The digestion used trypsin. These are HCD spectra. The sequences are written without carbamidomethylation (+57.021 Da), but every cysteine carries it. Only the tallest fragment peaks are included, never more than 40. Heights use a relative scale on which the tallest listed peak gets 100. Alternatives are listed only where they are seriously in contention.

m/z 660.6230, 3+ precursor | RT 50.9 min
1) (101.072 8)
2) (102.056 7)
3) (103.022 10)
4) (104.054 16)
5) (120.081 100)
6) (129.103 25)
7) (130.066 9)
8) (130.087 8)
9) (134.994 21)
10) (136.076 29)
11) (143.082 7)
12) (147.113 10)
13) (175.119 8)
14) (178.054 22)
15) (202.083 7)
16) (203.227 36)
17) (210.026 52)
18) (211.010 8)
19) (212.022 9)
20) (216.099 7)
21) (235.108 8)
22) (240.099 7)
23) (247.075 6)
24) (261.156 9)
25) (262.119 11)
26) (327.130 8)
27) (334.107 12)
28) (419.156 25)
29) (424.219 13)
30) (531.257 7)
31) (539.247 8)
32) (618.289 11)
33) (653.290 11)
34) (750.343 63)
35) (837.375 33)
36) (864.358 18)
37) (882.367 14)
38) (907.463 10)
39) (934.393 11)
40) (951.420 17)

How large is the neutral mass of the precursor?
Computed: 1978.847 Da. Method: (m/z − 1.00728) × 3.

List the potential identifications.
QSYGLSMDFNSPNDYNK
Chance of being right: 99%

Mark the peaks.
101.07 a1, 104.05 imm(M), 120.08 imm(F), 129.10 y1-H2O, 130.09 y1-NH3, 136.08 imm(Y), 147.11 y1, 202.08 internal-NS, 216.10 b2, 247.08 internal-MD, 261.16 y2, 262.12 internal-FN, 327.13 internal-PND, 334.11 internal-SMD, 419.16 b4-NH3, 424.22 y3, 531.26 b5-H2O, 539.25 y4, 618.29 b6-H2O, 653.29 y5, 750.34 y6, 837.38 y7, 864.36 b8-H2O, 882.37 b8, 934.39 y8-NH3, 951.42 y8

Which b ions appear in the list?
b2 and b8.